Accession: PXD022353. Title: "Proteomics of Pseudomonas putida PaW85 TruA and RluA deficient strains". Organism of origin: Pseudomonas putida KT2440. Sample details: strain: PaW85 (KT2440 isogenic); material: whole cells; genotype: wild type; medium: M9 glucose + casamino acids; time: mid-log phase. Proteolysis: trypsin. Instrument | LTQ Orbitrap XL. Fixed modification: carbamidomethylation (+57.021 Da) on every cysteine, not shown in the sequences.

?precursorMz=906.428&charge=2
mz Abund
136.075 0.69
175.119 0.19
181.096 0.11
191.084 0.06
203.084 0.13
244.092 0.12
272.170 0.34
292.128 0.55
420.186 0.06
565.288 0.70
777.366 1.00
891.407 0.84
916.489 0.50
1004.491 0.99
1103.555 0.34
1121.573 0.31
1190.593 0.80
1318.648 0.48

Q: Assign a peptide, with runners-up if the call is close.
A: AMYQQSVINPDGFWR [0.99]

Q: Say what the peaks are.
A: immonium Y = 136.075, y1 = 175.119, b2 = 203.084, internal YQ = 292.128, internal YQQ = 420.186, y4 = 565.288, y6 = 777.366, y7 = 891.407, y8 = 1004.491, y9 = 1103.555, y10 = 1190.593, y11 = 1318.648

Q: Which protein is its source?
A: Acetyl-coenzyme A synthetase 1 (acsA1, Q88EH6), residues 26 to 40.

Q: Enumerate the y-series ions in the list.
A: y1, y4, y6, y7, y8, y9, y10 and y11.

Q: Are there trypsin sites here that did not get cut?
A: None were missed.

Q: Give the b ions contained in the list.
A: b2.